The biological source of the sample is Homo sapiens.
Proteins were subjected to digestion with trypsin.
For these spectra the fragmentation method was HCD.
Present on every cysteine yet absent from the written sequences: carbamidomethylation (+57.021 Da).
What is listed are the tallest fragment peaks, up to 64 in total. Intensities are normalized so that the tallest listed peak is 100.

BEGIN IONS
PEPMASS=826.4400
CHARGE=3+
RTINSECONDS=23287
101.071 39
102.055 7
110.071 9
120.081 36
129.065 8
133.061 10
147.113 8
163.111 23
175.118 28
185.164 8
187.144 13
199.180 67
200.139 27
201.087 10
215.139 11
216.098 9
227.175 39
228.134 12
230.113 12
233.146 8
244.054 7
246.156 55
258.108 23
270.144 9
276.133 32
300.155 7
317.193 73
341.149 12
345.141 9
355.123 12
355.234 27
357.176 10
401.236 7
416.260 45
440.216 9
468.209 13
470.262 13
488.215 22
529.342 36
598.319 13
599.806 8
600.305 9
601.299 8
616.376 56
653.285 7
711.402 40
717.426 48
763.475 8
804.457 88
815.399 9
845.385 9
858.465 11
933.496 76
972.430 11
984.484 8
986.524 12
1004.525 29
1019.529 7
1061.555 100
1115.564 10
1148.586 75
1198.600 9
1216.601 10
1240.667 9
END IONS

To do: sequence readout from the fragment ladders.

Taking the precursor at m/z 826.4400 with its charge of 3+, we get a neutral mass of 2476.298 Da.

y ladder from the C-terminus, baseline water + proton = 19.018:
y1 175.118: +156.100 = R
y2 246.156: +71.038 = A
y3 317.193: +71.037 = A
y4 416.260: +99.067 = V
y5 529.342: +113.082 = L/I
y6 616.376: +87.034 = S
y7 717.426: +101.050 = T
y8 804.457: +87.031 = S
y9 933.496: +129.039 = E
y10 1004.525: +71.029 = A
y11 1061.555: +57.030 = G
y12 1148.586: +87.031 = S
Final y -> MH+: 1328.72 = a gap, not read here

From the N-terminus, the b series, with one proton (1.007) as its origin:
b2 227.175: +226.168 = maybe L/I + L/I
b3 355.234: +128.059 = Q
b4 470.262: +115.028 = maybe D
b? 598.319: +128.057 = possibly Q, or A + G (order not shown)
b? 711.402: +113.083 = L/I
b? 858.465: +147.063 = F
b? 986.524: +128.059 = Q
b? 1115.564: +129.040 = E
b? 1216.601: +101.037 = T

Given the precursor mass, the b ion at 1216.601 and the y ion at 1148.586 break bonds that are 113.13 apart: L/I

Combined: (226.168 Da)Q(115.028 Da)(128.057 Da)LFQETLSGAESTSLVAAR. These steps give only the mass of each gap. Mass does not tell L from I, so L stands for either.

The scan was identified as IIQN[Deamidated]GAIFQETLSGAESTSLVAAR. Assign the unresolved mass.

- II: calculated 226.168, observed 226.168
- N[Deamidated]: calculated 115.027, observed 115.028
- GA: calculated 128.059, observed 128.057
The whole peptide comes to 2476.281 Da, against 2476.298 measured.

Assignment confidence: 90%
What each peak is:
| m/z | ion |
|---|---|
| 101.071 | imm. Q |
| 102.055 | imm. E |
| 120.081 | imm. F |
| 129.065 | internal GA |
| 175.118 | y(1) |
| 187.144 | internal TL-28 |
| 199.180 | a(2) |
| 201.087 | internal AE |
| 215.139 | internal TL |
| 216.098 | internal SGA |
| 227.175 | b(2) |
| 230.113 | internal QE-28 |
| 246.156 | y(2) |
| 258.108 | internal QE |
| 276.133 | internal FQ |
| 317.193 | y(3) |
| 345.141 | internal SGAE |
| 355.234 | b(3) |
| 357.176 | internal IQN[Deamidated] |
| 401.236 | internal TSLV |
| 416.260 | y(4) |
| 470.262 | b(4) |
| 529.342 | y(5) |
| 598.319 | b(6) |
| 616.376 | y(6) |
| 711.402 | b(7) |
| 717.426 | y(7) |
| 804.457 | y(8) |
| 858.465 | b(8) |
| 933.496 | y(9) |
| 986.524 | b(9) |
| 1004.525 | y(10) |
| 1061.555 | y(11) |
| 1115.564 | b(10) |
| 1148.586 | y(12) |
| 1198.600 | b(11)-18 |
| 1216.601 | b(11) |